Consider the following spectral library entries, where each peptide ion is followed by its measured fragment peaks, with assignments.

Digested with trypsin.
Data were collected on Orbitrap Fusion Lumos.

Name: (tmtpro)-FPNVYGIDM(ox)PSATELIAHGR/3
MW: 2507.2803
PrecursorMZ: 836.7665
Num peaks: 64
136.076 25 immonium Y
226.818 100
226.835 16
226.846 5
227.104 8
232.141 6 y2
246.043 6
256.129 6 int(PSA)
305.215 15 intact tag
323.226 10
338.356 5
360.158 5
369.200 8 y3
381.728 11
387.718 5
388.288 7
397.608 5
404.283 7
440.238 12 y4
449.202 6 int(YGID)
451.320 28
452.284 38 b1
463.256 6
470.188 10
505.330 8
522.358 8
553.321 17 y5
576.312 12 y11²⁺
618.412 11
651.436 12
662.379 8
663.378 52 b3
666.405 10 y6
734.451 8 a4
762.446 56 b4
766.478 7
776.484 21
795.451 9 y7
807.523 7
815.435 27 prec-CH4SO³⁺
860.542 7
896.496 16 y8
925.506 18 b5
966.542 5
967.531 12 y9
982.525 24 b6
983.542 5
1011.528 6
1012.518 7
1030.534 5
1033.621 14
1039.068 5
1054.567 20 y10
1133.591 7
1151.614 60 y11
1174.628 5
1175.113 8
1210.642 9 b8
1234.649 9 y12-CH4SO
1349.681 14 y13-CH4SO
1512.781 6
1813.816 7
1964.775 6
2340.647 7
Est. probability: 99%

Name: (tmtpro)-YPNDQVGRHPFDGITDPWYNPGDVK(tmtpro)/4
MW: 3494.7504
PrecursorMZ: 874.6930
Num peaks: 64
136.076 10 immonium Y
159.092 7 immonium W
226.821 70
256.143 19 int(PW-CO)
270.108 14 int(PGD)
284.138 15 int(PW)
305.214 12 intact tag
341.145 14
341.181 9
369.177 7 int(PGDV)
410.248 54 y5²⁺
440.283 9 a1
450.241 8
451.319 63 y1
467.270 7 y6²⁺
468.276 38 b1
550.388 39 y2
561.247 7 int(PWYN)
578.291 7
596.630 9 b13³⁺
596.964 14 b13³⁺+i
597.290 9
617.829 12 b8²⁺
625.326 16
634.324 8 b14³⁺
661.378 6
665.414 20 y3
672.358 10
686.356 21 b9²⁺
686.857 23 b9²⁺+i
700.680 31
706.348 29 b16³⁺
706.683 65 b16³⁺+i
722.433 33 y4
739.035 18
774.468 13
794.404 15 b4
819.488 95 y5
832.510 15
865.927 30 b12²⁺
866.430 45 b12²⁺+i
894.942 11
933.534 18 y6
937.481 12
950.988 7 b14²⁺
951.487 19
993.004 10 b15-NH3²⁺
1050.015 8 b16-H2O²⁺
1050.512 16 b16-NH3²⁺
1059.022 50 b16²⁺
1059.521 100 b16²⁺+i
1093.590 8
1094.590 14
1107.552 10 b17²⁺
1113.546 5
1136.550 11
1193.553 29
1200.596 5 b18²⁺
1225.690 6
1232.171 6
1339.637 10
1957.891 5
1958.914 9
2981.512 14
Est. probability: 99%

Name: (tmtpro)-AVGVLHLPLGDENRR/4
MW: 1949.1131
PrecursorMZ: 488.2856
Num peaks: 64
110.071 30 immonium H
175.118 9 y1
183.149 7 int(LP-CO)
211.144 3 int(LP)
223.135 6 y3²⁺
223.155 15 int(LH-CO)
226.814 15
226.830 13
234.124 2
251.150 18 int(LH)
279.144 2 y4-NH3²⁺
287.656 14 y4²⁺
305.213 3 intact tag
364.233 5 int(LHL)
372.749 2
373.683 3 y6²⁺
374.235 2
375.239 3
376.252 15 b1
383.193 4 int(PLGD)
388.105 2
402.882 6 y10³⁺
430.222 6 y7²⁺
441.279 11 b6²⁺
451.322 7
469.743 5 y8-H2O²⁺
470.237 12 y8-NH3²⁺
475.320 9 b2
478.748 100 y8²⁺
526.287 3 y9-H2O²⁺
526.785 4 y9-H2O²⁺+i
531.337 4
532.341 41 b3
535.290 30 y9²⁺
557.278 3 y4-NH3
574.306 6 y4
595.311 2 y10-NH3²⁺
603.415 11 a4
603.819 18 y10²⁺
630.407 2
631.410 49 b4
631.475 3
660.364 8 y11²⁺
686.318 3
709.895 3 y12²⁺
716.500 3 a5
729.325 9 y6-NH3
738.410 5 y13²⁺
743.488 4
744.493 41 b5
746.350 3 y6
782.373 7
787.936 3 y14²⁺
800.391 7
823.459 2
842.411 6 y7-NH3
859.439 3 y7
896.456 3
913.476 2
938.481 5 y8-H2O
939.466 10 y8-NH3
956.490 7 y8
1674.176 1
1802.260 2
Est. probability: 99%

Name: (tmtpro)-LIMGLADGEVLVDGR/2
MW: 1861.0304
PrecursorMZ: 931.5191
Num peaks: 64
213.087 8
226.801 10
226.815 100
226.832 46
226.845 7
232.140 84 y2
233.179 9
243.108 10
256.503 7
300.118 12
305.213 28 intact tag
355.175 7
374.712 6
381.175 10
383.223 9
390.303 24 a1
399.187 7
418.297 60 b1
420.240 15
438.739 31
451.319 16
456.292 10
456.729 7
477.070 7
495.282 23
531.380 40 b2
535.303 16
584.350 7
634.371 23
659.391 9
662.423 12 b3
719.444 17 b4
745.446 11
748.416 12
789.434 10
818.940 9
832.521 7 b5
833.528 9
844.450 93 y8
876.474 35
883.465 10
903.563 10 b6
904.468 13
904.571 11 b6+i
942.459 13 y9-NH3
959.477 23 y9
989.555 15
1018.590 13 b7
1030.513 8 y10
1031.520 8 y10+i
1139.098 27
1156.065 9
1200.616 9 y12
1201.627 19
1331.662 12 y13
1332.654 23
1445.744 29
1475.775 7
1631.895 12
1684.873 13
1700.906 11
1701.898 27
1702.895 59
1706.914 20
Est. probability: 99%

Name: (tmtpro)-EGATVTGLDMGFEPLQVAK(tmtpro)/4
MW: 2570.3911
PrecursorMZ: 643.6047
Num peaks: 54
120.080 53 immonium F
183.112 5
226.813 32
226.829 29
233.164 5
244.605 3
263.101 5
277.118 28
290.473 3
301.072 4
305.213 6 intact tag
317.025 4
332.123 5
332.686 4
339.200 8 int(PLQ)
348.187 10
375.083 4
376.252 12
387.187 4 int(TGLD)
405.700 5
408.202 4
417.208 4
433.274 5
440.211 5
449.218 6
451.319 29 y1
451.749 6
482.756 6
522.355 29 y2
548.298 54
562.313 6 b3
565.478 3
567.345 4
619.334 4
621.423 12 y3
645.347 9 b4-H2O
663.363 18 b4
691.395 7
695.369 24
745.436 5
762.432 6 b5
790.460 6
810.393 46
863.482 5 b6
879.415 83
897.424 100
920.494 11 b7
954.534 5
959.621 6 y6
982.519 12
992.498 21
1010.507 33
1915.494 4
1957.434 4
Est. probability: 99%

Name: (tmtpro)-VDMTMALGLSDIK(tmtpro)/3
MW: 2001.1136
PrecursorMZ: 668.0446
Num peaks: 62
120.081 8
171.113 6 int(LG)
201.123 4 int(LS)
226.822 33
230.171 3
232.177 5
233.180 7
242.150 4 int(ALG)
256.092 3
258.144 3 int(GLS)
282.706 2 y2²⁺
298.140 2
305.214 9 intact tag
359.028 7
362.204 3
365.727 5
367.197 16
373.170 3 int(GLSD)
376.202 12
388.287 6
404.283 11 b1
432.717 28
441.722 12
447.735 7
451.319 100 y1
477.240 29
519.309 18 b2
533.323 3
534.285 3
538.352 22
547.341 4
562.294 3
564.404 46 y2
594.356 3
650.349 18 b3
651.436 6
660.427 4
679.429 25 y3
729.447 9
733.386 44 b4-H2O
747.455 10
751.396 76 b4
766.461 48 y4
864.430 6 b5-H2O
876.516 8
879.544 6 y5
882.438 37 b5
894.529 13
897.462 5
918.555 3 y6-H2O
925.483 4 a6
935.465 2 b6-H2O
936.567 17 y6
953.474 73 b6
965.502 6
991.548 2
1007.608 2
1064.637 2
1066.558 8 b7
1123.576 15 b8
1238.941 2
1654.982 2
Est. probability: 99%